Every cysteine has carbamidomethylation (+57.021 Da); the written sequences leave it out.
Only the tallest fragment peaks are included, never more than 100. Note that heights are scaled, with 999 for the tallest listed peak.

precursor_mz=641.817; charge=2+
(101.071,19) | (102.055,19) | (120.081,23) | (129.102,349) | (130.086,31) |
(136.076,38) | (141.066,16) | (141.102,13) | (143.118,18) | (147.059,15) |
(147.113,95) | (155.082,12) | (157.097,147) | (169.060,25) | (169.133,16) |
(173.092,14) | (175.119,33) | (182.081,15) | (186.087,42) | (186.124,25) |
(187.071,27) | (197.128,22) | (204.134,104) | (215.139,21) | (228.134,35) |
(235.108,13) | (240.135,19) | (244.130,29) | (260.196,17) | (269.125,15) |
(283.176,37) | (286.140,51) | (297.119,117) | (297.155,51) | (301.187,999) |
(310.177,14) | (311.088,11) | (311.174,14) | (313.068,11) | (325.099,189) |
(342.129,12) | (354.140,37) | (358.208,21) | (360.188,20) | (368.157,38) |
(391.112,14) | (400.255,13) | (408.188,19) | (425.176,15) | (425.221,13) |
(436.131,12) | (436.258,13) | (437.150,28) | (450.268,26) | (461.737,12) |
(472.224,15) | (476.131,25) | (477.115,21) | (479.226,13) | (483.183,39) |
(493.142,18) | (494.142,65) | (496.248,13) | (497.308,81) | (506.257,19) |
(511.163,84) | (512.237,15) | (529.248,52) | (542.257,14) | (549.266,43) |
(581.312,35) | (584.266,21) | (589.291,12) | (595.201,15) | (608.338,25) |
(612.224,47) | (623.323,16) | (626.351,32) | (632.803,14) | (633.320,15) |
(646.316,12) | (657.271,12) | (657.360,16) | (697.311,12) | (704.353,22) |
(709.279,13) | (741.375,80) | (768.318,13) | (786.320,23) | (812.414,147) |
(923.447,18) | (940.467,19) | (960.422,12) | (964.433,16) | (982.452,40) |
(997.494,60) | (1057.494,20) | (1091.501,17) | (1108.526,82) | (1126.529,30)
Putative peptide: GVT(fo)GQADEPVPGK
Match confidence: 0.90
Mods: formylation on T3
Molecular formula: C54H87N15O21
Monoisotopic mass: 1281.6201 Da
Matched intensity: 61%
Bonds covered: 11 of 12
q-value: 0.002
Precursor neutral mass: 1281.619 Da
Residues whose order the peaks leave open: G1-V2
Marked peaks:
- immonium Q, 101.07
- immonium E, 102.06
- a2, 129.10
- y1-NH3, 130.09
- y1, 147.11
- PG internal, 155.08
- b2, 157.10
- T(fo)G-H2O internal, 169.06
- PV-CO internal, 169.13
- GQ internal, 186.09
- y2-H2O, 186.12
- T(fo)G internal, 187.07
- PV internal, 197.13
- y2, 204.13
- y3-H2O, 283.18
- b3, 286.14
- y3, 301.19
- DEP internal, 342.13
- y4, 400.26
- y9-H2O 2+, 461.74
- y5, 497.31
- b6, 542.26
- y6-H2O, 608.34
- y6, 626.35
- y7, 741.38
- b8-H2O, 768.32
- b8, 786.32
- y8, 812.41
- y9-NH3, 923.45
- y9, 940.47
- b10-H2O, 964.43
- b10, 982.45
- y10, 997.49
- y11-H2O, 1108.53
- y11, 1126.53

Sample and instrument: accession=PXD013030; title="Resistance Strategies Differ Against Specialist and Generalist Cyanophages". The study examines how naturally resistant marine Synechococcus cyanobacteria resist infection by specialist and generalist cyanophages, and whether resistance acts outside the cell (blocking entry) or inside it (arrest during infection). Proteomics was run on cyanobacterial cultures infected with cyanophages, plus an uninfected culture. Experimental condition: organism: Synechococcus; treatment: cyanophage infection. The sample was digested using trypsin. Acquisition details: instrument Q Exactive, fragmentation HCD.